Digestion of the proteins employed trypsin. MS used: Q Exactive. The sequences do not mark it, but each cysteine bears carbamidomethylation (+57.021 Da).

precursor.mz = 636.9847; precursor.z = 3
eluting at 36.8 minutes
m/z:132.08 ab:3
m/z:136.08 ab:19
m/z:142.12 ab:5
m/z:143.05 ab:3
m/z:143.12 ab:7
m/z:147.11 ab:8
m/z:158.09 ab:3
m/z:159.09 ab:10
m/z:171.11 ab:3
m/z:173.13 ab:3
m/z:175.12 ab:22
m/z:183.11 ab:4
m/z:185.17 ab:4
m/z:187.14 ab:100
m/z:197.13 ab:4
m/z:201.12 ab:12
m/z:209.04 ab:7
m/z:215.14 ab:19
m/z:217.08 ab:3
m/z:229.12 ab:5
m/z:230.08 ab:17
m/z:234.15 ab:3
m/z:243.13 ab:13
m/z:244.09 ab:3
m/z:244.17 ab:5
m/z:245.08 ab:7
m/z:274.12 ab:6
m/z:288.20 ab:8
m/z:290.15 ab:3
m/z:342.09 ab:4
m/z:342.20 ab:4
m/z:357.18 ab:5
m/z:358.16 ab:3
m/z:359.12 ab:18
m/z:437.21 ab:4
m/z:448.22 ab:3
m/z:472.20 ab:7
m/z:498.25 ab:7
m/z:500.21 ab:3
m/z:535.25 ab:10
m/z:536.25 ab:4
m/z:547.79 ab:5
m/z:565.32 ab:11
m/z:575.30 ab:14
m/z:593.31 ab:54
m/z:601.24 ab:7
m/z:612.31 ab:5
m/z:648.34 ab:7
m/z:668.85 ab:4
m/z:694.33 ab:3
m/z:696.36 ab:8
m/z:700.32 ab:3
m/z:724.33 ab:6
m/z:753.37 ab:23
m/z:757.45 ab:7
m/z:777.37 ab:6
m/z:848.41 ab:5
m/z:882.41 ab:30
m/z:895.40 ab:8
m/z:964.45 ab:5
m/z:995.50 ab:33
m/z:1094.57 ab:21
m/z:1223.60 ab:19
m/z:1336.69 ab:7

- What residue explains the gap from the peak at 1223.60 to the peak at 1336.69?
  The match is leucine or isoleucine (L/I): gap 113.09, residue mass 113.08.

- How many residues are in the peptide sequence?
  16 residues in total.

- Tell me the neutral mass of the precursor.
  1907.932 Da, which is the difference m/z − 1.00728 multiplied by 3.

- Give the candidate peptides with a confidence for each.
  TLNDELEVIEGMKFDR [very high, 99%]

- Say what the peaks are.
  y1-NH3 = 158.09 | y1 = 175.12 | a2 = 187.14 | b2-H2O = 197.13 | internal-EV-CO = 201.12 | b2 = 215.14 | internal-DE-CO = 217.08 | internal-EV = 229.12 | internal-ND = 230.08 | internal-EL = 243.13 | internal-DE = 245.08 | y2 = 290.15 | internal-LEV = 342.20 | internal-DEL = 358.16 | internal-NDE = 359.12 | y3 = 437.21 | internal-LNDE = 472.20 | y8²⁺ = 498.25 | y9²⁺ = 547.79 | y4 = 565.32 | y10²⁺ = 612.31 | y11²⁺ = 668.85 | y5 = 696.36 | y6 = 753.37 | y7 = 882.41 | y8 = 995.50 | y9 = 1094.57 | y10 = 1223.60 | y11 = 1336.69

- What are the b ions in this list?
  b2.

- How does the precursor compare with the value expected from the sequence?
  Expected m/z 636.9839; deviation +1.3 ppm.

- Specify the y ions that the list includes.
  y1, y2, y3, y4, y5, y6, y7, y8, y9, y10 and y11.